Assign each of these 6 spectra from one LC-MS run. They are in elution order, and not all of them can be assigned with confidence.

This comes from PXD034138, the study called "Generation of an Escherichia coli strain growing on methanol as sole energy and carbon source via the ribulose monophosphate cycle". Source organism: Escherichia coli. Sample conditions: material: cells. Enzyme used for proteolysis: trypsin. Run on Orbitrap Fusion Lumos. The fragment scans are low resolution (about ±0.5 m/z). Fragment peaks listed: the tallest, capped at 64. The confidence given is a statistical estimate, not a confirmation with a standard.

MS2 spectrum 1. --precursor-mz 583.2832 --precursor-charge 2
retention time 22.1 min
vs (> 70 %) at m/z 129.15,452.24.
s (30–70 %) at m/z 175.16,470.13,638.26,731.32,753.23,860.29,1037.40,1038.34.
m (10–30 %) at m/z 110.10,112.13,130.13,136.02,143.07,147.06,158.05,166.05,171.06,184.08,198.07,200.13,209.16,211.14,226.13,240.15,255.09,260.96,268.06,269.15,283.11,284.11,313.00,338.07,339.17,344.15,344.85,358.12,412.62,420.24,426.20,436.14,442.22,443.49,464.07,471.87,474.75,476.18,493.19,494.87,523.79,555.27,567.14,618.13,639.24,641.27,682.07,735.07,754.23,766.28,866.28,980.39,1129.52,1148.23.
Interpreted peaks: 452.24 = y3 | 1037.40 = y9 | 175.16 = y1 | 638.26 = y5 | 753.23 = y6 | 1038.34 = y9 iso1 | 283.11 = b3-NH3 | 866.28 = y7 | 754.23 = y6 iso1 | 980.39 = y8 | 639.24 = y5 iso1 | 567.14 = y4 | 136.02 = imm. Y | 338.07 = y2 | 158.05 = a2 or y1-NH3
Sequence: KGNLDAN[Deamidated]NYR
Certainty: 0.95
Next best: none in contention
Mass error: -0.4 ppm

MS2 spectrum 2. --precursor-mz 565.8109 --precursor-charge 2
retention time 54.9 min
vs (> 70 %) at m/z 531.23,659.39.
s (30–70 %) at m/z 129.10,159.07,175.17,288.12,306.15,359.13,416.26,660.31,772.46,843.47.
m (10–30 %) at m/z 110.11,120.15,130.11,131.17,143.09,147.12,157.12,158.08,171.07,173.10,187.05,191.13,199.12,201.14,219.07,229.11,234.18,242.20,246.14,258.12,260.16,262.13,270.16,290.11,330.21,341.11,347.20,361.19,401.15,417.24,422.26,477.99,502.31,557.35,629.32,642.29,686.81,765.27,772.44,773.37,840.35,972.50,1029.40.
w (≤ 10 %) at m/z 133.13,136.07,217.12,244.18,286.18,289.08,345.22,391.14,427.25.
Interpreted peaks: 531.23 = y5 | 659.39 = y6 | 288.12 = b3 | 175.17 = y1 | 843.47 = y8 | 416.26 = y4 | 772.46 = y7 | 159.07 = b2 | 660.31 = y6 iso1 | 359.13 = b4 | 260.16 = a3 | 773.37 = y7 iso1 | 422.26 = y8^2+ | 246.14 = y2 | 330.21 = y6^2+ | 229.11 = y2-NH3 | 417.24 = y4 iso1 | 157.12 = y1-H2O | 341.11 = b4-H2O | 972.50 = y9 | 270.16 = b3-H2O | 345.22 = y3
Sequence: TGEALKDAVAR
Certainty: 0.99
Next best: none in contention
Mass error: -1.7 ppm

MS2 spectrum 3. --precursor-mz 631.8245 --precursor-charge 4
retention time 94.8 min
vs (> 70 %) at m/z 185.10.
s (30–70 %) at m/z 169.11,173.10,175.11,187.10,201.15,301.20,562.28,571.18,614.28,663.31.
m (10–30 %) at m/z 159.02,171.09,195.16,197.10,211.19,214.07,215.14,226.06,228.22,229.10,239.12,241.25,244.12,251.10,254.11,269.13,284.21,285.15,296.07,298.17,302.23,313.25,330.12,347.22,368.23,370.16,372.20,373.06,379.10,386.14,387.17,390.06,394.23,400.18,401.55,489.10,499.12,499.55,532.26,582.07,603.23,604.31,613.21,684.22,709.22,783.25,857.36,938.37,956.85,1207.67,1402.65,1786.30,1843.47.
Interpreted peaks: 175.11 = y1 | 169.11 = b2-H2O | 301.20 = b3 | 663.31 = y6 | 187.10 = b2 | 562.28 = y5 | 372.20 = y3-H2O or a4 | 390.06 = y3 | 400.18 = b4 | 499.12 = b5 | 159.02 = a2 | 857.36 = y8 | 956.85 = y18^2+ | 709.22 = y20^3+
Sequence: ADNVVLEN[Deamidated]GGRLDVLTGHTATNTR
Certainty: 0.80
Next best: ADN[Deamidated]VVLENGGRLDVLTGHTATNTR [0.05]

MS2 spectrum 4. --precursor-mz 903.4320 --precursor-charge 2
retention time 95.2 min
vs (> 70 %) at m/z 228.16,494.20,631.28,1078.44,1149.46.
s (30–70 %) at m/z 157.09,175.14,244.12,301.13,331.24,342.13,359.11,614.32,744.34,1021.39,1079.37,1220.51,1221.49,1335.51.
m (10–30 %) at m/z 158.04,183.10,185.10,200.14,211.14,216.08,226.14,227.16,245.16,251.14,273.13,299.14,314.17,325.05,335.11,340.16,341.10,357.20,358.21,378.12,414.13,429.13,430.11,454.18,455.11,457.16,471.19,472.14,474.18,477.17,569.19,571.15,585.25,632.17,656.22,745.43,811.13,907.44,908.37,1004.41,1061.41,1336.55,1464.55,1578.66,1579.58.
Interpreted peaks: 1149.46 = y10 | 228.16 = b2 | 631.28 = y5 | 1078.44 = y9 | 494.20 = y4 | 1220.51 = y11 | 175.14 = y1 | 331.24 = y3 | 342.13 = b3 | 157.09 = y1-H2O | 1335.51 = y12 | 744.34 = y6 | 1079.37 = y9 iso1 | 1021.39 = y8 | 1221.49 = y11 iso1 | 907.44 = y7 | 477.17 = y4-NH3 | 569.19 = b5-NH3 | 1336.55 = y12 iso1 | 632.17 = y5 iso1 | 325.05 = b3-NH3 | 314.17 = a3 or y3-NH3 | 1578.66 = y14 | 471.19 = b4 | 1004.41 = y8-NH3 | 745.43 = y6 iso1 | 200.14 = a2 | 908.37 = y7 iso1 | 1464.55 = y13 | 1061.41 = y9-NH3 | 1579.58 = y14 iso1 | 454.18 = b4-NH3
Sequence: [Carbamyl]-AINEDAAGNYIHYGVR
Certainty: 0.50
Next best: none in contention

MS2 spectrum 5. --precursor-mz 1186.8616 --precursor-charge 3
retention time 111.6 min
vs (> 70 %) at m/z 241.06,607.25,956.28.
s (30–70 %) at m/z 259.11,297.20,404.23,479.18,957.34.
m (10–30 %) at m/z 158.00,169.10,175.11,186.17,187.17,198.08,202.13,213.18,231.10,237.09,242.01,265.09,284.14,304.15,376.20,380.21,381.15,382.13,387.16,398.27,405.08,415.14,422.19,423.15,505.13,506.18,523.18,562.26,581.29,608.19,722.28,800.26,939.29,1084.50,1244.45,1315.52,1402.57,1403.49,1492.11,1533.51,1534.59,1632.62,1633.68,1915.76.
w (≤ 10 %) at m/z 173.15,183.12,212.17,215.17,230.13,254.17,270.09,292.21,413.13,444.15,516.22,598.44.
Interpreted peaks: 956.28 = y8 | 607.25 = y5 | 241.06 = b3-H2O | 957.34 = y8 iso1 | 259.11 = b3 | 404.23 = b4-H2O | 479.18 = y8^2+ | 1533.51 = y13 | 1402.57 = y12 | 231.10 = a3 | 1403.49 = y12 iso1 | 608.19 = y5 iso1 | 722.28 = y6 | 1244.45 = y10 | 304.15 = y5^2+ | 505.13 = b5-H2O | 1633.68 = y14 iso1 | 1315.52 = y11 | 422.19 = b4 | 939.29 = y8-NH3 | 405.08 = b4-H2O iso1 | 1084.50 = y9 | 175.11 = y1 | 158.00 = b2 | 1632.62 = y14 | 523.18 = b5
Sequence: [Carbamyl]-GGTYTPAQTVTLGDETYQVMSAC[Carbamidomethyl]KPHDC[Carbamidomethyl]GSQR
Certainty: 0.40
Next best: none in contention

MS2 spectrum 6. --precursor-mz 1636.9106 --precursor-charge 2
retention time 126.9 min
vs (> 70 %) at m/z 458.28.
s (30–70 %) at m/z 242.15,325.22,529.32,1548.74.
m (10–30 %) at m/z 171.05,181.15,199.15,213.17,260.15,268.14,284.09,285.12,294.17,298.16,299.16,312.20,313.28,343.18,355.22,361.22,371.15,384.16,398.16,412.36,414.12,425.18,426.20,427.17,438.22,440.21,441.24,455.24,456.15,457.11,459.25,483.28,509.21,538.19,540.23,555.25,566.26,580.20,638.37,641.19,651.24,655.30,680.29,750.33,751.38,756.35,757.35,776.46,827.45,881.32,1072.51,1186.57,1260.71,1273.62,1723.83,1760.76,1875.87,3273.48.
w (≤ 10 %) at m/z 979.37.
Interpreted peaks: 458.28 = y4 | 1548.74 = b15 | 242.15 = b3 or y2-H2O | 529.32 = y5 | 1723.83 = y18 | 426.20 = b5 | 440.21 = y4-H2O | 750.33 = b9-H2O | 260.15 = y2 | 655.30 = b8 | 459.25 = y4 iso1 | 1072.51 = y12 | 455.24 = a6 | 1186.57 = y13 | 1760.76 = b17 | 285.12 = a4 | 171.05 = b2 | 483.28 = b6 | 827.45 = y9 | 343.18 = y3-H2O | 756.35 = y8 | 751.38 = b9-H2O iso1 | 881.32 = b10 or b17^2+ | 361.22 = y3 | 398.16 = a5 | 1260.71 = b13
Sequence: VAAALGATLLLEHC[Carbamidomethyl]KPDVIINTGSAGGLAPTLK selected as M+1
Certainty: 0.99
Next best: none in contention